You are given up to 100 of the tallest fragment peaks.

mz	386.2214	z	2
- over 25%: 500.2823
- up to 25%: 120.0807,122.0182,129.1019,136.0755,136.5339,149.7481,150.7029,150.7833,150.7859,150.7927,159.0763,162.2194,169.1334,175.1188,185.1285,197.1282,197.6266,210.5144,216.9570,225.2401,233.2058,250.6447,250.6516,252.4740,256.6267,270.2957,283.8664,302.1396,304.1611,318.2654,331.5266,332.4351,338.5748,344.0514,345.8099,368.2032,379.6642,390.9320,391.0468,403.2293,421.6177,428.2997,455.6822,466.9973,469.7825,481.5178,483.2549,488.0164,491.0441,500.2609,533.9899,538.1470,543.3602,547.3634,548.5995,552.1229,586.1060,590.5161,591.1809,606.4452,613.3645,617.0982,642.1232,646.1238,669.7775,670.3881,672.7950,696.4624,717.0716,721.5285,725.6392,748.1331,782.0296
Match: TGIPVER
Match confidence: 0.99
Mods: none
Formula: C33H58N10O11
Matched intensity: 50%
Backbone bonds with an ion: 6 of 6
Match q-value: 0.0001
Order not fixed by the main ion series: none
Fragment annotation:
- 500.2823: y4
- 250.6447: y4^2
- 175.1188: y1
- 403.2293: y3
- 483.2549: y4-NH3
- 159.0763: b2
- 169.1334: internal PV-CO
- 613.3645: y5
- 197.1282: internal PV
- 670.3881: y6
- 304.1611: y2

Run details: Organism(s): Chlamydomonas reinhardtii. Sample details: material: soluble secretome of mating gametes; extract: SDS-PAGE gel slice, tryptic digest. Proteolysis: trypsin. The experiment used Orbitrap Fusion as its mass spectrometer.